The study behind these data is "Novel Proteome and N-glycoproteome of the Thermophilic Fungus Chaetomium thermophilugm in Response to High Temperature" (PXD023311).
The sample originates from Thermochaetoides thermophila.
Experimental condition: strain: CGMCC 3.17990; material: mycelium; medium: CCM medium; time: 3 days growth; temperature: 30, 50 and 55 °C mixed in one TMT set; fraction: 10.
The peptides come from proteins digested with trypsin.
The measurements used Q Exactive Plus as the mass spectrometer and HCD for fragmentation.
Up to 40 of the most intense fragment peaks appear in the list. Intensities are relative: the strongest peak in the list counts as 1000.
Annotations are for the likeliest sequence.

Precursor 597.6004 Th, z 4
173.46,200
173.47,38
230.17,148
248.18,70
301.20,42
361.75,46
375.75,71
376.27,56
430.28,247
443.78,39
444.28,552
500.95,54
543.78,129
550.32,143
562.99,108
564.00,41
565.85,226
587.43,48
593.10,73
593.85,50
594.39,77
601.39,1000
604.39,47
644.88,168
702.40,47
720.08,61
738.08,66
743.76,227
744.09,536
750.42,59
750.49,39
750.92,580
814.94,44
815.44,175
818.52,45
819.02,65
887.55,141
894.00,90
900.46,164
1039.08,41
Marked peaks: 376.27 [y1 +K(tmt)] | 601.39 [y4 +PGA] | 301.20 [y4²⁺] | 644.88 [y8²⁺] | 702.40 [y9²⁺ +D] | 750.92 [y10²⁺ +P] | 500.95 [y10³⁺] | 587.43 [b1 +(tmt)-K(tmt)] | 750.49 [b2 +Y] | 375.75 [b2²⁺] | 887.55 [b3 +H] | 444.28 [b3²⁺] | 550.32 [b5²⁺ +PD] | 894.00 [b9²⁺] | 593.10 [prec-H2O⁴⁺] | 900.46 [PDTNK(tmt)D internal] | 230.17 [tag ion]
Sequences that fit:
#1 (tmt)-K(tmt)YHPDTNK(tmt)DPGAK(tmt): very high
Modified residues: a TMT 6/10/11-plex tag on the N-terminus, a TMT 6/10/11-plex tag on K1, a TMT 6/10/11-plex tag on K8 and a TMT 6/10/11-plex tag on K13
Chemical formula: C96[13C]16H179N23[15N]4O29
Bonds covered: 7 of 12
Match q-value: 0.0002
Species: Chaetomium thermophilum
Precursor neutral mass: 2386.372 Da